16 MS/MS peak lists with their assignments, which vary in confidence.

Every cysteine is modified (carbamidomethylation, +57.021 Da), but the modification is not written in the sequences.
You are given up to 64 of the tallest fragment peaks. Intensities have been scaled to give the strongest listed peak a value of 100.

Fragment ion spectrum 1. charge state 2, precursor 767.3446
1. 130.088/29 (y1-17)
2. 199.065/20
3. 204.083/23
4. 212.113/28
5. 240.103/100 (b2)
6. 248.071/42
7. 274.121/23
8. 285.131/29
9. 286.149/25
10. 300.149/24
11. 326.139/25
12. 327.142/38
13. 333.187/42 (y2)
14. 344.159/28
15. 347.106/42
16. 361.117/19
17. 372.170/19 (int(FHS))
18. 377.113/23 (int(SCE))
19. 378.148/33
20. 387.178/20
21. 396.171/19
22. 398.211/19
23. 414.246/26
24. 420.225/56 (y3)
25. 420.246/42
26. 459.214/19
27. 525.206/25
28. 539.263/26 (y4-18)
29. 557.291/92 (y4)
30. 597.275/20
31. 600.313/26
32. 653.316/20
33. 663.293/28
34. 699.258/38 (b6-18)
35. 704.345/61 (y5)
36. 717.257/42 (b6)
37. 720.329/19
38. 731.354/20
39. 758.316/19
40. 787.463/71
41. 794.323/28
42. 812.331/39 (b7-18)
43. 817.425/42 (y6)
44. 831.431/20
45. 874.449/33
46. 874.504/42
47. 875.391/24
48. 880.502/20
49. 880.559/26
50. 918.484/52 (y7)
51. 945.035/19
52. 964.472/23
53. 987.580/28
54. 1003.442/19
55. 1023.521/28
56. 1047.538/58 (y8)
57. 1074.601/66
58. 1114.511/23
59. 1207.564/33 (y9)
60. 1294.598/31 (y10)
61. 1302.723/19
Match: (pyro)-QQSCETLFHSWK
Match probability: 99%
Calculated monoisotopic mass: 1532.6718 Da | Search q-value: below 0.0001 | Source protein: Midasin (MDN1, Q9NU22) | Residues the ladder does not order: Q1-Q2, W11-K12

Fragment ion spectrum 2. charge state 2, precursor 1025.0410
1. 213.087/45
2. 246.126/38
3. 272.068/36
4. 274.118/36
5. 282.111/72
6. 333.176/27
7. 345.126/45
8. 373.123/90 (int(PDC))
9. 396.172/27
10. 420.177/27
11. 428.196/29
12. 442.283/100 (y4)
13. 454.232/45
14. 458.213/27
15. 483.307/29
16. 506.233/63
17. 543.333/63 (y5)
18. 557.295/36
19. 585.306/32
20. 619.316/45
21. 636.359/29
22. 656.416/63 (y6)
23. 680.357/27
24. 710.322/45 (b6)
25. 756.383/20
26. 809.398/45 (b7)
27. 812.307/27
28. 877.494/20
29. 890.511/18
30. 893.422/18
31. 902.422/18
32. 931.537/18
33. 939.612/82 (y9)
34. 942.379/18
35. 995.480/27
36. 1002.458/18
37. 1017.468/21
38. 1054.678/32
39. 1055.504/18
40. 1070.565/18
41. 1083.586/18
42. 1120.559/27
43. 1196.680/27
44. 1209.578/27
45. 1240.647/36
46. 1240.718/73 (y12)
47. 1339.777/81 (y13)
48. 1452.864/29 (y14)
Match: (pyro)-QLPDCIVGEDGLILTPLGR
Match probability: 90%
Calculated monoisotopic mass: 2048.0612 Da | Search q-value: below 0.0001 | Source protein: Sphingomyelin phosphodiesterase 4 (SMPD4, Q9NXE4) | Residues the ladder does not order: Q1-C5, G8-D10, G11-I13, P16-R19

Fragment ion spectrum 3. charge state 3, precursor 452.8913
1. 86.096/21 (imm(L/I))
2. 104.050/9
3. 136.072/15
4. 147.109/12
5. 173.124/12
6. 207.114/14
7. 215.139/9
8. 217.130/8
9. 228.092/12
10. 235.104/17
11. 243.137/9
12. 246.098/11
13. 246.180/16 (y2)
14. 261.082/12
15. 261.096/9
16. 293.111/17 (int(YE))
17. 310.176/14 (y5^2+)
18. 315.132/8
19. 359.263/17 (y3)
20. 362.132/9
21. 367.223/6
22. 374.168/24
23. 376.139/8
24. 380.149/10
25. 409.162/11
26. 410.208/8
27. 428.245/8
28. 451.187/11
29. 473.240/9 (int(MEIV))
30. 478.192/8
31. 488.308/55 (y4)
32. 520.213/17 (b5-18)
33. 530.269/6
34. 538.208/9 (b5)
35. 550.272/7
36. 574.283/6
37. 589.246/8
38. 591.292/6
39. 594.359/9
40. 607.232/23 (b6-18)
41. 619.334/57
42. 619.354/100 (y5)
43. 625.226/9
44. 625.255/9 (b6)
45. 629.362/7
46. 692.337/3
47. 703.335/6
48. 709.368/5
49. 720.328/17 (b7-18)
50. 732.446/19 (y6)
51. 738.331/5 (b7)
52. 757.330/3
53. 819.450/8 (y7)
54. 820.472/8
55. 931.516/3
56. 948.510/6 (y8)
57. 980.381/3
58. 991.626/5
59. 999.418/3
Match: SSAYESLMEIVK
Match probability: 99%
Calculated monoisotopic mass: 1355.6643 Da | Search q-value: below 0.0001 | Source protein: Importin subunit beta-1 (KPNB1, Q14974) | Residues the ladder does not order: S1-Y4, V11-K12

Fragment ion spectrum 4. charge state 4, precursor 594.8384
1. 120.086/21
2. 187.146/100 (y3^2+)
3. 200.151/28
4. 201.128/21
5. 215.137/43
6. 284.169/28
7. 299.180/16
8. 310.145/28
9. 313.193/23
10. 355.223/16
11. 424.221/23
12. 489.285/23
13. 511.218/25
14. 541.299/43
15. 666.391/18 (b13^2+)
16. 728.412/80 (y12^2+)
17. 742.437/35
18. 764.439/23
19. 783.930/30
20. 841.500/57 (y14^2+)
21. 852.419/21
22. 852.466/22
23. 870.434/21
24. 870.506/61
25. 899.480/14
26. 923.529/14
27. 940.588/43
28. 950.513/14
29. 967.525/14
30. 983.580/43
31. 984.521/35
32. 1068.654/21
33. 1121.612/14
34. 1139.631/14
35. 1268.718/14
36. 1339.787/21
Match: (pyro)-QAGRKGNIIPLTVWNDWAIIK
Match probability: 40%

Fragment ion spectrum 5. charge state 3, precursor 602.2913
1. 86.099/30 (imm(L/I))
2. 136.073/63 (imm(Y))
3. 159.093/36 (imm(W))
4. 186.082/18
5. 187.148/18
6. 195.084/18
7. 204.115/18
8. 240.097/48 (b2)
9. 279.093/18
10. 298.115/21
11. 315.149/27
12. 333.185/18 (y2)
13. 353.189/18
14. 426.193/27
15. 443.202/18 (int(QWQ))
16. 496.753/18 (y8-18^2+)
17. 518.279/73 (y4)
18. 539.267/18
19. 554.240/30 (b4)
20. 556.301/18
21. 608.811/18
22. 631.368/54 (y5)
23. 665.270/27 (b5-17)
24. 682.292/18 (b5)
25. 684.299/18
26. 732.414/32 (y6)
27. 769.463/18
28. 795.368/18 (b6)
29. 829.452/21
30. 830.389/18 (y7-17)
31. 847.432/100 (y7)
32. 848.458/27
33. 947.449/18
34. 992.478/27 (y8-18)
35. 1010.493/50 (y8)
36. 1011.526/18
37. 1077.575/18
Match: (pyro)-QQWQQLYDTLNAWK
Match probability: 99%
Calculated monoisotopic mass: 1803.8580 Da | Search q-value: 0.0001 | Source protein: Eukaryotic translation initiation factor 3 subunit M (EIF3M, Q7L2H7) | Residues the ladder does not order: Q1-Q2, W3-Q4, N11-A12, W13-K14

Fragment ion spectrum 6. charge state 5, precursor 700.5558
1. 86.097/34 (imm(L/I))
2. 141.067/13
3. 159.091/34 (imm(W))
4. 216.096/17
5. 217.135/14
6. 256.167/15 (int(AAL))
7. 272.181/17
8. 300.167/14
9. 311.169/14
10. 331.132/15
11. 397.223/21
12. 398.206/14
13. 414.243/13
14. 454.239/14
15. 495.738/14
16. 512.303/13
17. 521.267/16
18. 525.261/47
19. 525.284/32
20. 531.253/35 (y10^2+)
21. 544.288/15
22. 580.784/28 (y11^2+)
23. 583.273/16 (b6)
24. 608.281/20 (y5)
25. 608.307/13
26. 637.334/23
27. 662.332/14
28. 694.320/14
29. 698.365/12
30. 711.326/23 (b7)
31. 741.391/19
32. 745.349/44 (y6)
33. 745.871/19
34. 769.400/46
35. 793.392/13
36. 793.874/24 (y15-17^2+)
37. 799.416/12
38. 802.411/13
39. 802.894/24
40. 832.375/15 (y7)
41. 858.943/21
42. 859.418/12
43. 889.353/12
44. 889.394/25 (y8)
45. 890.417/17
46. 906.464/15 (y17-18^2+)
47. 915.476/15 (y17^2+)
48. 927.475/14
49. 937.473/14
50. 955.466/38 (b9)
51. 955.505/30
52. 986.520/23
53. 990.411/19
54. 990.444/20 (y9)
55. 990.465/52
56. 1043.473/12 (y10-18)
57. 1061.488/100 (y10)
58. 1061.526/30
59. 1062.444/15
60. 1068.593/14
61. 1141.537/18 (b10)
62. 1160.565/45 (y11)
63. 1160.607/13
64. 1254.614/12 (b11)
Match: GEPGLEQPFWISSVAALLNTDLVATGSHSSCVR
Match probability: 90%
Calculated monoisotopic mass: 3497.7249 Da | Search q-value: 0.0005 | Source protein: U3 small nucleolar RNA-interacting protein 2 (RRP9, O43818) | Residues the ladder does not order: G1-E6, P8-F9, S12-A16, L17-L22, S29-R33

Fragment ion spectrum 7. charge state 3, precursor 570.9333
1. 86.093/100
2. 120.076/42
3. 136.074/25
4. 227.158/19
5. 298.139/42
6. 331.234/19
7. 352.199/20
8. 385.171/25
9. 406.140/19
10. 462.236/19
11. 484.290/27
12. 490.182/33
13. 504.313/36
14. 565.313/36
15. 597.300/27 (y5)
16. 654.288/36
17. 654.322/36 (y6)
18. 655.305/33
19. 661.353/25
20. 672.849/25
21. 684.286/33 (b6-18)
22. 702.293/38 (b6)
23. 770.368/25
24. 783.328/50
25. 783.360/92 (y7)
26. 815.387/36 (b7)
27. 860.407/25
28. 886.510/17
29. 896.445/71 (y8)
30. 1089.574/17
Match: WMSPEAILEGDFSTK
Match probability: 90%
Calculated monoisotopic mass: 1709.7971 Da | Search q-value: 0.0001 | Source protein: Inactive tyrosine-protein kinase 7 (PTK7, Q13308) | Residues the ladder does not order: W1-A6, D11-K15

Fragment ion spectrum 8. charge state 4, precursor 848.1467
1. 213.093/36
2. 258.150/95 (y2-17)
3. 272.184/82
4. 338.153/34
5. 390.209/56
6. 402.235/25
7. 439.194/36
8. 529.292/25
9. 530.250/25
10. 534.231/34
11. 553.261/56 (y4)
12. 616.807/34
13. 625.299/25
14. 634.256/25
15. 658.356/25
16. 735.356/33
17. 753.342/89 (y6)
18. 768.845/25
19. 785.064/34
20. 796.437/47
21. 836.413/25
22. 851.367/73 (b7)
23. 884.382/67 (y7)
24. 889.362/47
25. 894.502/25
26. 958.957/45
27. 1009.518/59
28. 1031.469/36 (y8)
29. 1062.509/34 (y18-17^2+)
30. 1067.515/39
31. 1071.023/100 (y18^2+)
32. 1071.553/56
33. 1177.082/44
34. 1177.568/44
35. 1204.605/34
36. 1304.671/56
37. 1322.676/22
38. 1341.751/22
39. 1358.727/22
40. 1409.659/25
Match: WISDYADSVPDPEALRVEVDTFMEAYDQK
Match probability: 60%

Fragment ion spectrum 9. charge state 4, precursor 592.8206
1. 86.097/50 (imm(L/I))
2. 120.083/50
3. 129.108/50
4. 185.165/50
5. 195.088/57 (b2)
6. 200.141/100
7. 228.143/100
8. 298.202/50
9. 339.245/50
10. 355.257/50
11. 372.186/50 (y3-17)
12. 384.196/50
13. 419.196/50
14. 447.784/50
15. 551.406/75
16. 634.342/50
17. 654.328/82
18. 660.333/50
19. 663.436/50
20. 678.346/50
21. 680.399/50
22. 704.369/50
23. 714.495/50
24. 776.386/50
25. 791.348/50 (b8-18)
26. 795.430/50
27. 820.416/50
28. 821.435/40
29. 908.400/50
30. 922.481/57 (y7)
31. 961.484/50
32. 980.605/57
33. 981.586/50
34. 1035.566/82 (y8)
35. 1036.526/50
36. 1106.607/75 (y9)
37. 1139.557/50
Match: GHPDVATMLNILALVYRDQNK
Match probability: 90%
Calculated monoisotopic mass: 2367.2369 Da | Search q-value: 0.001 | Source protein: Kinesin light chain 4 (KLC4, Q9NSK0) | Residues the ladder does not order: G1-H2, P3-L12, V15-K21

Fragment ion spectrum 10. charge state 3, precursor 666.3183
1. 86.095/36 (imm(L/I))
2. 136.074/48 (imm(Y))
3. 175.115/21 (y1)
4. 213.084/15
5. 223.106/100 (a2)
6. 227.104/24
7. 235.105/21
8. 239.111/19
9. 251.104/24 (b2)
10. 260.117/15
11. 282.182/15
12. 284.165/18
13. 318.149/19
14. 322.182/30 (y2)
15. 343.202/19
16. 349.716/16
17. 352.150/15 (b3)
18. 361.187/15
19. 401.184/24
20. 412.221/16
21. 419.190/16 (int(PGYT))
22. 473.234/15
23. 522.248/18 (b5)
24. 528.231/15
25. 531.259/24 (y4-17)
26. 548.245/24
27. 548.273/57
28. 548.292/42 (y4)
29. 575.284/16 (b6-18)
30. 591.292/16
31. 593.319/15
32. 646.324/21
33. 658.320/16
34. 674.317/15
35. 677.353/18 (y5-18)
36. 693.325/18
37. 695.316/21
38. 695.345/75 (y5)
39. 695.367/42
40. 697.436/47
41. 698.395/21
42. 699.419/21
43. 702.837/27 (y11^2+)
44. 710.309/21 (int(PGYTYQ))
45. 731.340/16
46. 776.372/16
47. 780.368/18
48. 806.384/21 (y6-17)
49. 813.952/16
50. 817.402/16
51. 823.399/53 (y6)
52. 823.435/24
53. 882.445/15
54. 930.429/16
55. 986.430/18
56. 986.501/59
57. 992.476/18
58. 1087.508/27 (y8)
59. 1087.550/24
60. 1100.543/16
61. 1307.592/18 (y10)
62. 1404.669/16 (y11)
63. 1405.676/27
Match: SYTGLAPGYTYQFPEFR
Match probability: 99%
Calculated monoisotopic mass: 1995.9367 Da | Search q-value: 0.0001 | Source protein: RNA-binding protein Musashi homolog 1 (MSI1, O43347) | Residues the ladder does not order: S1-Y2, G4-L5, G8-Y9, T10-Y11, P14-E15

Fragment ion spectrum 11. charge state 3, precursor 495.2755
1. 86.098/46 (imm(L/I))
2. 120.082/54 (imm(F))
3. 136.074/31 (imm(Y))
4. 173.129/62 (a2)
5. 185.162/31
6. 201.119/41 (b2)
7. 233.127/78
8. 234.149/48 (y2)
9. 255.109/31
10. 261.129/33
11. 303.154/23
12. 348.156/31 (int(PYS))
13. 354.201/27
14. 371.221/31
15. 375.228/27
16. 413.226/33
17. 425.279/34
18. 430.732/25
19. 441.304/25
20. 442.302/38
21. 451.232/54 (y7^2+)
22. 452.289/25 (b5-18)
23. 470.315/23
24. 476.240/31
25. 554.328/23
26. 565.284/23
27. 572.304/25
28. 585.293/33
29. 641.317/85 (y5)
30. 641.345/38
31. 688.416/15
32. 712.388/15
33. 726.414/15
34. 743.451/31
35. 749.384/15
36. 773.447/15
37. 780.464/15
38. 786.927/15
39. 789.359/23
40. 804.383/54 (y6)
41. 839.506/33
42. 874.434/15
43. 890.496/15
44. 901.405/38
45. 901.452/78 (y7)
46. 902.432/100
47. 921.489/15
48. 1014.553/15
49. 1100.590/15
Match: SIIGVIPYFPYSK
Match probability: 90%
Calculated monoisotopic mass: 1482.8123 Da | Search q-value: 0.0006 | Source protein: Phosphoribosyl pyrophosphate synthase-associated protein 2 (PRPSAP2, O60256) | Residues the ladder does not order: S1-I2, I3-I6, F9-Y11, S12-K13

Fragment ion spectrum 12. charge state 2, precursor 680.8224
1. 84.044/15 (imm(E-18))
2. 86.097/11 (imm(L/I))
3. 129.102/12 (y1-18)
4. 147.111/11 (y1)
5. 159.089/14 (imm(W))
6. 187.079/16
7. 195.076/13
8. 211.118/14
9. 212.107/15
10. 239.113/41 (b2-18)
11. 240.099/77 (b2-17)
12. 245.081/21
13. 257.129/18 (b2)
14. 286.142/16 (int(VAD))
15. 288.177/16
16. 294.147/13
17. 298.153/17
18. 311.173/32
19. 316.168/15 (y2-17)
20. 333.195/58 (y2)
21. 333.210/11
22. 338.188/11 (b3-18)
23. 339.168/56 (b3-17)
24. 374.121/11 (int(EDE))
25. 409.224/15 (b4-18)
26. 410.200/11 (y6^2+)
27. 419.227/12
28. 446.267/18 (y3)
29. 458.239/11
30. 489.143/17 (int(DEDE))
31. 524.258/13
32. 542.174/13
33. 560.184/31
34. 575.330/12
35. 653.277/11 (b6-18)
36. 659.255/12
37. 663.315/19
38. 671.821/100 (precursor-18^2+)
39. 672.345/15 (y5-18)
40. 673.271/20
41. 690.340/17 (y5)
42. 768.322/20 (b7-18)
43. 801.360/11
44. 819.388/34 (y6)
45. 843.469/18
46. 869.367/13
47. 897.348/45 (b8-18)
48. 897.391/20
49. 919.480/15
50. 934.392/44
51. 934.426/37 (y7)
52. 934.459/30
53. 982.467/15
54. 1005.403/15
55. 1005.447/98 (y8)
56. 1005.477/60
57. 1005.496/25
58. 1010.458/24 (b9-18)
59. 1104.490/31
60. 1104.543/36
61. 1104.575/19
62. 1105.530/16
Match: QQVADEDEIWK
Match probability: 99%
Calculated monoisotopic mass: 1359.6307 Da | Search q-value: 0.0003 | Source protein: Protein PRRC2C (PRRC2C, Q9Y520) | Residues the ladder does not order: D7-E8

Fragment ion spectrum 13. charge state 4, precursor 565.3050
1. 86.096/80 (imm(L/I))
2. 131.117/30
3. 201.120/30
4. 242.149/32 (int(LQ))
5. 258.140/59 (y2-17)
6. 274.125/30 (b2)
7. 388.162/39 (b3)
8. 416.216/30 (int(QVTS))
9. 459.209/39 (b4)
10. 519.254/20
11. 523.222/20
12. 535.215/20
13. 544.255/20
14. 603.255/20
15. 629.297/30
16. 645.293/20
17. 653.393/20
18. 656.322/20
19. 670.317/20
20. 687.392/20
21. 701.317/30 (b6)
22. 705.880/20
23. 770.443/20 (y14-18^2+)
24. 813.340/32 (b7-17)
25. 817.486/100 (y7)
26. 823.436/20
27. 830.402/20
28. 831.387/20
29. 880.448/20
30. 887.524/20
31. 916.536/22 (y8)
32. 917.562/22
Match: CLNALEELGTLQVTSQILQK
Match probability: 90%
Calculated monoisotopic mass: 2257.1988 Da | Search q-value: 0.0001 | Source protein: Hepatoma-derived growth factor-related protein 2 (HDGFL2, Q7Z4V5) | Residues the ladder does not order: C1-L2, L5-E6, E7-Q12, T14-K20

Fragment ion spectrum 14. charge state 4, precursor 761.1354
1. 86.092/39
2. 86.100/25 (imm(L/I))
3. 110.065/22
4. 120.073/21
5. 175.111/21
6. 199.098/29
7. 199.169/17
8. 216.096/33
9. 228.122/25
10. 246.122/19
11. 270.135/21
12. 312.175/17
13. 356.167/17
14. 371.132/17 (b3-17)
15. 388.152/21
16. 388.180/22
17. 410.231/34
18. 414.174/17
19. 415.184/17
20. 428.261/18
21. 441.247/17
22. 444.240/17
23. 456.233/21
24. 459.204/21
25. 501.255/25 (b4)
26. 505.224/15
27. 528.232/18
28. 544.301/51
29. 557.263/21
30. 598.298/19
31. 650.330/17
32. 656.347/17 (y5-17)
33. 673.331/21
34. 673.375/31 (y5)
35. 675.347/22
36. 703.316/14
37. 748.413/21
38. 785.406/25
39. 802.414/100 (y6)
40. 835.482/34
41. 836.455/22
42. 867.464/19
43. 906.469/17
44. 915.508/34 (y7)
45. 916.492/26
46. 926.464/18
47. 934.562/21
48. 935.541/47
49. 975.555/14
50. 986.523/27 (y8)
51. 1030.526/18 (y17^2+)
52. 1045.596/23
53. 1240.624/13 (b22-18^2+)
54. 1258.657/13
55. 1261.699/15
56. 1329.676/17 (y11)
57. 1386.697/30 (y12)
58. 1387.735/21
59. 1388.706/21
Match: LNCLVAPTLFLEFHGSQQALEEQLQR
Match probability: 90%
Calculated monoisotopic mass: 3040.5440 Da | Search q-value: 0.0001 | Source protein: Probable D-lactate dehydrogenase, mitochondrial (LDHD, Q86WU2) | Residues the ladder does not order: L1-L4, V5-L9, F10-H14, S16-Q18, E22-R26

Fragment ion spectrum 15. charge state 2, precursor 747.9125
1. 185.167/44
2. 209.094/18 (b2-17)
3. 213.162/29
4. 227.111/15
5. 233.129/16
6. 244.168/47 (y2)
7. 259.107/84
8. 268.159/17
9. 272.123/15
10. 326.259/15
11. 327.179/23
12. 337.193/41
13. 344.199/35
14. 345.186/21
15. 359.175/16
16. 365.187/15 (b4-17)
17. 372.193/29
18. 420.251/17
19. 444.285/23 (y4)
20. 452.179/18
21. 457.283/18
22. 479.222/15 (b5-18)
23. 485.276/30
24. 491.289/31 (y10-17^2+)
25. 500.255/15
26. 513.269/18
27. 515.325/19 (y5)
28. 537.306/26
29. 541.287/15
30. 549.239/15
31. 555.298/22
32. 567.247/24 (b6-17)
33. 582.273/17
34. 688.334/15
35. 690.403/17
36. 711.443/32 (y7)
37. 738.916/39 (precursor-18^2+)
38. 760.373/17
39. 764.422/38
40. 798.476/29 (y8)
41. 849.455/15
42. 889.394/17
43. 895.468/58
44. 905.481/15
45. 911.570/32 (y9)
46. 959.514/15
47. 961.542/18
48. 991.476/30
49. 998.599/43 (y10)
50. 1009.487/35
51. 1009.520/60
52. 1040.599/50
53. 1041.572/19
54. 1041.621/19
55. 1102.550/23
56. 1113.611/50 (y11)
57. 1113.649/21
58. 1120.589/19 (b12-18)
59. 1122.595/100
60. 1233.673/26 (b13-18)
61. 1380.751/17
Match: QPGVDSLSPVASLPK
Match probability: 99%
Calculated monoisotopic mass: 1493.8090 Da | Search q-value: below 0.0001 | Source protein: Zinc finger MYM-type protein 2 (ZMYM2, Q9UBW7) | Residues the ladder does not order: Q1-V4, P9-V10, S12-L13, P14-K15

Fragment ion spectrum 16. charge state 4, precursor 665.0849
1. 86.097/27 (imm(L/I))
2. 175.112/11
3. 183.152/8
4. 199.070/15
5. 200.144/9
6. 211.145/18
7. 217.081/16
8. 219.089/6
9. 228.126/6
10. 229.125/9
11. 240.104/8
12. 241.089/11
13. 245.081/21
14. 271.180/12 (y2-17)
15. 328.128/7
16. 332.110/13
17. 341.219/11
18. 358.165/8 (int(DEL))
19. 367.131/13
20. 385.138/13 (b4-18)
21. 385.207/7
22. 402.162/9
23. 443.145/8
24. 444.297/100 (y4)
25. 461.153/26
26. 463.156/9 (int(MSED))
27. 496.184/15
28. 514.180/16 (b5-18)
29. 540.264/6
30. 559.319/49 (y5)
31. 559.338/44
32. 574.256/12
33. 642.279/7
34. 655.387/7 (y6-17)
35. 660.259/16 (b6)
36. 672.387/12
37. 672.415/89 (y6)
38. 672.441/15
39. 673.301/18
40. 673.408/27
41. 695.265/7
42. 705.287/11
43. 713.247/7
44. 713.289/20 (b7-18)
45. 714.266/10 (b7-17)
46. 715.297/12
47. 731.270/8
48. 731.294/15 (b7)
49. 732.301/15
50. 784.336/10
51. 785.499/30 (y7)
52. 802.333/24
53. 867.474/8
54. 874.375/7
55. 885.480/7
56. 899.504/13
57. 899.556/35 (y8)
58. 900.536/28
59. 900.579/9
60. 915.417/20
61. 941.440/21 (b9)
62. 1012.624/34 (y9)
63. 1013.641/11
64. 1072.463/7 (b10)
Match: EEGSEQAPLMSEDELINIIDGVLR
Match probability: 90%
Calculated monoisotopic mass: 2656.2902 Da | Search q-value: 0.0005 | Source protein: Multiple coagulation factor deficiency protein 2 (MCFD2, Q8NI22) | Residues the ladder does not order: E1-Q6, P8-L9, S11-L15, G21-R24

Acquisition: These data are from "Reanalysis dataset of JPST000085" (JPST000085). Sample: Homo sapiens. Deep single-shot proteome profiling of a human induced pluripotent stem cell line using a two-meter monolithic silica C18 capillary column without prefractionation. There are no experimental groups; runs appear to be repeated analyses of three samples. Digested with trypsin. The spectra were recorded on TripleTOF 5600.